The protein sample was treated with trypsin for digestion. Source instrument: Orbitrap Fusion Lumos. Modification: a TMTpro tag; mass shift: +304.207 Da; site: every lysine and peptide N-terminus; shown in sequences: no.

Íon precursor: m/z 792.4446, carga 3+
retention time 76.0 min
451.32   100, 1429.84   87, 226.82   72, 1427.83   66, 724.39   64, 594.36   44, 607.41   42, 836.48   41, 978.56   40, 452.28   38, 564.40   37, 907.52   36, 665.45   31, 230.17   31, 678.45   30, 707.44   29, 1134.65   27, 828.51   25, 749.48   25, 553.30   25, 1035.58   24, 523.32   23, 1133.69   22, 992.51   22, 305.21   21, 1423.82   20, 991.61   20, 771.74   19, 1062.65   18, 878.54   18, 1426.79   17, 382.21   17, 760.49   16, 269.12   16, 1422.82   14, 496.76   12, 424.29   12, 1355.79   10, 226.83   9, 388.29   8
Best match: W(kyn)TQPGNIVTNGAYTLK, 0.40
Precursor neutral mass: 2374.312 Da
Labelled peaks: 451.32 is y1, 724.39 is b3, 564.40 is y2, 665.45 is y3, 828.51 is y4, 992.51 is b6, 305.21 is cleaved tag, 382.21 is int PGNI, 269.12 is int PGN